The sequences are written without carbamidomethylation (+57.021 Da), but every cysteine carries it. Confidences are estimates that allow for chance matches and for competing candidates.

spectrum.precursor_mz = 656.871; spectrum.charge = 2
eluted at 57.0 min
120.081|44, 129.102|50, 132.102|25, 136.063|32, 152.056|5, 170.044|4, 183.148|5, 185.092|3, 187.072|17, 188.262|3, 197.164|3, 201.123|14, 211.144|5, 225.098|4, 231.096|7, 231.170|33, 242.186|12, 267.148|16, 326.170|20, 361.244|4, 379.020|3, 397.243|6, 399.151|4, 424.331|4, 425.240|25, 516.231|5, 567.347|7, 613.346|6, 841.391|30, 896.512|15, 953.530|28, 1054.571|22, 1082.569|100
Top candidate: KLPIDVTEGEVI
Conf.: near certain
Not ruled out: none
Modifications: none
Elemental formula: C59H101N13O20
Calculated mass: 1311.7286 Da
Explained intensity: 51%
Bonds covered: 6 of 11
Protein's organism: Homo sapiens
Precursor neutral mass: 1311.727 Da
Termini: one end was not made by the enzyme
Annotated peaks: y(1) at 132.102; y(2) at 231.170; b(2) at 242.186; internal PID at 326.170; internal PIDV at 425.240; b(5) at 567.347; b(8) at 896.512; b(9) at 953.530; a(10) at 1054.571; b(10) at 1082.569

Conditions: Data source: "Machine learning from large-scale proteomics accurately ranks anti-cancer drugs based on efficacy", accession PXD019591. The sample was taken from Homo sapiens. Recorded for this sample: material: cancer cell line. Digestion of the proteins employed trypsin. MS/MS acquired on Q Exactive Plus.